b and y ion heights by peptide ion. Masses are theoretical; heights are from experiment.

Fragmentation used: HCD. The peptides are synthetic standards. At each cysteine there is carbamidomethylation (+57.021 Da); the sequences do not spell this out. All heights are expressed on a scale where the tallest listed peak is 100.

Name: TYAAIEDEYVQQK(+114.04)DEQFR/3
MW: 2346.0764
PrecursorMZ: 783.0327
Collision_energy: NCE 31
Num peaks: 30
175.119 15 y1
265.118 100 b2
322.187 16 y2
336.155 69 b3
407.193 27 b4
450.246 18 y3
468.730 3 y6(2+)
520.277 4 b5
532.760 3 y7(2+)
579.289 28 y4
596.789 6 y8(2+)
646.323 8 y9(2+)
694.315 40 y5
727.855 12 y10(2+)
764.346 5 b7
849.890 11 y12(2+)
893.389 2 b8
914.411 21 y13(2+)
936.453 40 y6
970.953 14 y14(2+)
1006.471 12 y15(2+)
1013.455 2 b16(2+)
1041.990 17 y16(2+)
1064.512 45 y7
1192.571 66 y8
1291.639 32 y9
1454.702 14 y10
1583.745 3 y11
1698.772 6 y12
1827.814 3 y13

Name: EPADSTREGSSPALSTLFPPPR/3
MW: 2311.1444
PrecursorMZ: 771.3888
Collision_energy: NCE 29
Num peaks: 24
175.119 8 y1
227.103 6 b2
233.642 17 y4(2+)
272.172 4 y2
307.176 3 y5(2+)
369.224 24 y3
466.277 100 y4
598.345 4 y11(2+)
613.346 65 y5
643.286 8 b13(2+)
699.828 6 b14(2+)
726.430 18 y6
743.344 1 b15(2+)
827.477 17 y7
906.984 3 y17(2+)
914.509 31 y8
950.500 4 y18(2+)
1008.013 4 y19(2+)
1027.594 7 y9
1043.532 7 y20(2+)
1098.631 3 y10
1117.476 6 b11
1195.683 4 y11
1285.566 3 b13

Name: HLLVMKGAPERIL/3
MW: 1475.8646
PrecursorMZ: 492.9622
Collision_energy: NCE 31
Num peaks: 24
132.102 2 y1
251.150 49 b2
314.195 44 y5(2+)
349.713 3 y6(2+)
364.234 19 b3
390.233 14 b7(2+)
401.287 9 y3
425.752 25 b8(2+)
442.272 15 y8(2+)
463.303 41 b4
474.278 5 b9(2+)
507.792 10 y9(2+)
530.330 7 y4
538.800 4 b10(2+)
557.326 8 y10(2+)
594.343 34 b5
613.868 32 y11(2+)
616.850 3 b11(2+)
627.382 100 y5
670.410 18 y12(2+)
698.420 16 y6
755.441 84 y7
883.536 12 y8
1014.576 4 y9

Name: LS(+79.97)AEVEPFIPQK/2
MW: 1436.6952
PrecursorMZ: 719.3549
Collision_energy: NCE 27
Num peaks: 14
147.113 4 y1
275.171 1 y2
281.090 4 b2
372.224 100 y3
481.169 6 b4
485.308 4 y4
632.377 2 y5
709.280 2 b6
729.429 66 y6
858.472 37 y7
957.540 26 y8
1066.486 2 b9
1086.583 11 y9
1157.620 7 y10

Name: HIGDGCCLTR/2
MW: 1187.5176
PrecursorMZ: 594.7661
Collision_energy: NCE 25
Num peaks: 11
175.119 2 y1
251.150 61 b2
308.172 2 b3
423.199 8 b4
526.237 9 y9(2+)
766.333 13 y6
881.360 4 y7
913.365 2 b8
938.382 100 y8
1014.413 2 b9
1051.466 20 y9